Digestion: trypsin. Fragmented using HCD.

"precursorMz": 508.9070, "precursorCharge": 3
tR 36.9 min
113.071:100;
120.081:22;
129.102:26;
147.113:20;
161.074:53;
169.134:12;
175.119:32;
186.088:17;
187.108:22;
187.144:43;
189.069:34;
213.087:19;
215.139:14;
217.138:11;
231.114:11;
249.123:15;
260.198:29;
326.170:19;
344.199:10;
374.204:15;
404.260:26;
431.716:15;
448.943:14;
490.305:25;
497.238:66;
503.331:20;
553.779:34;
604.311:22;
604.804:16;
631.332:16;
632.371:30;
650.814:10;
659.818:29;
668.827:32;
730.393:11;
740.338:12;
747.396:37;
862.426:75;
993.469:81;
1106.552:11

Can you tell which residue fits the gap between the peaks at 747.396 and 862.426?
Here the gap is 115.030, a match for aspartate (D) with its residue mass of 115.027.

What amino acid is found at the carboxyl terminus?
Arginine, written R.

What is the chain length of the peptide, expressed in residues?
Peptide length = 13 residues.

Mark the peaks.
161.074 (a2+) | 175.119 (y1+) | 187.144 (int TI-CO) | 189.069 (b2+) | 215.139 (int TI) | 374.204 (y6++) | 404.260 (y3+) | 431.716 (y7++) | 497.238 (y8++) | 503.331 (y4+) | 553.779 (y9++) | 632.371 (y5+) | 659.818 (y11-H2O++) | 668.827 (y11++) | 747.396 (y6+) | 862.426 (y7+) | 993.469 (y8+) | 1106.552 (y9+)

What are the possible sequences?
{"GMETIMDDEVTKR": "very strong"}